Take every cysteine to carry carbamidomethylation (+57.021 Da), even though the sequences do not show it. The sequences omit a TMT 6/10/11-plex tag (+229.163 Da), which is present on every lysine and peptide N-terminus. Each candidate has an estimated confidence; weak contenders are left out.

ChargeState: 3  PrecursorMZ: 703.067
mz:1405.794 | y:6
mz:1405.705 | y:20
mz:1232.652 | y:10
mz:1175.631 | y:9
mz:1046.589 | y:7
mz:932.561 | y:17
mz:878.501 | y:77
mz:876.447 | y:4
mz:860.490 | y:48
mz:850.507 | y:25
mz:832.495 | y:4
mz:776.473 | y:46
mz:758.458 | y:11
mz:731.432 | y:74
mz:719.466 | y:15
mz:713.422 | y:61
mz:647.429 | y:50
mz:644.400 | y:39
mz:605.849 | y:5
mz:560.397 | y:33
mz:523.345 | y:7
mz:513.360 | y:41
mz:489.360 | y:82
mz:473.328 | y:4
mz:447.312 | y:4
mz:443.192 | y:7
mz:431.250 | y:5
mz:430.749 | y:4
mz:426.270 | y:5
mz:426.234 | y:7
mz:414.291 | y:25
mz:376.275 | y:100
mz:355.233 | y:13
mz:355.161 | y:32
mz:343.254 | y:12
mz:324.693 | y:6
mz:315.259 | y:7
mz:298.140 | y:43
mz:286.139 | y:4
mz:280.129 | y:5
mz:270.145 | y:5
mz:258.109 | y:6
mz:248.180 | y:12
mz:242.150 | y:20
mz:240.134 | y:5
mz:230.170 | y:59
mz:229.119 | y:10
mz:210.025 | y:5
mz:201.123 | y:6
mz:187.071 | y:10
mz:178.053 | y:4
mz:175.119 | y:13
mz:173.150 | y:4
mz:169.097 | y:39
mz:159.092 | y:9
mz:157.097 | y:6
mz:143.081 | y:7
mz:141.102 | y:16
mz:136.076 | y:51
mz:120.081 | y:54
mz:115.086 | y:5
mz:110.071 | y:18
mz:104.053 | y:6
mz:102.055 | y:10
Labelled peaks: imm. E = 102.055, imm. M = 104.053, imm. F = 120.081, internal PA-CO = 141.102, internal GV = 157.097, internal PA = 169.097, internal EG = 187.071, internal VE-CO = 201.123, internal VE = 229.119, whole tag = 230.170, internal AEG = 258.109, internal PAE-H2O = 280.129, internal EGV = 286.139, internal PAE = 298.140, a1+ = 315.259, b1+ = 343.254, internal PAEG = 355.161, y1+ = 376.275, b2+ = 414.291, y2+ = 489.360, b3+ = 513.360, y3+ = 560.397, b4+ = 644.400, y4+ = 647.429, b5-H2O+ = 713.422, b5+ = 731.432, y5-H2O+ = 758.458, y5+ = 776.473, a6+ = 850.507, b6-H2O+ = 860.490, b6+ = 878.501, y7+ = 932.561, b8+ = 1046.589, b9+ = 1175.631, b10+ = 1232.652
Candidates, best first:
1) IAVMSFPAEGVESALK [99%]
Modified residues: only the fixed ones
Monoisotopic mass: 2106.1801 Da
Matched intensity: 80%
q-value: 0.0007
Protein match: Cyclin-G-associated kinase (GAK, O14976)
Residues: 417-432
Species: Homo sapiens
Neutral mass: 2106.179 Da
Order not shown by the fragments: P7-A8

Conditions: The sample material stems from Homo sapiens. Experimental condition: material: esophageal biopsy; multiplexed: Barrett's esophagus, paired adjacent normal and non-Barrett's control biopsies. Proteins were subjected to digestion with trypsin. Instrument of acquisition: Q Exactive HF-X. Multiply charged fragments may be listed at their singly charged m/z, since the data were charge-deconvoluted.